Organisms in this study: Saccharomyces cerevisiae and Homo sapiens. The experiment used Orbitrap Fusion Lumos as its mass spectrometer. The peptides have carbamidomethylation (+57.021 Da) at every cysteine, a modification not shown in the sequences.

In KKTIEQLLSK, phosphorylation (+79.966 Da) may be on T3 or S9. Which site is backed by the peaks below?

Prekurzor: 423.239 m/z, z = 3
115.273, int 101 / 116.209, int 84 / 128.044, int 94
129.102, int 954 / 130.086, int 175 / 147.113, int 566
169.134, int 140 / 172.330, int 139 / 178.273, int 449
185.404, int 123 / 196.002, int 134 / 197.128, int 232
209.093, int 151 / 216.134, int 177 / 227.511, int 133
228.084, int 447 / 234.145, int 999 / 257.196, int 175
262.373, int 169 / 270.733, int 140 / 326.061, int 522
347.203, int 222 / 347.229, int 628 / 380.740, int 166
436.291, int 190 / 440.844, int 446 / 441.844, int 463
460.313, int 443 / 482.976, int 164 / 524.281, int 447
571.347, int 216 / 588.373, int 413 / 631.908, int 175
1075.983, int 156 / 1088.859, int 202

Supporting ion data: y(2) at 234.145, y(3) at 347.229 and y(4) at 460.313. Fit: T3, not S9. T3 is the site: KKT[Phospho]IEQLLSK.

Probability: 0.99
Peak assignments: b(2)++ at 129.102, y(1)-NH3 at 130.086, y(1) at 147.113, y(2)-H2O at 216.134, y(2) at 234.145, b(2) at 257.196, y(3) at 347.229, y(4) at 460.313, y(5)-NH3 at 571.347, y(5) at 588.373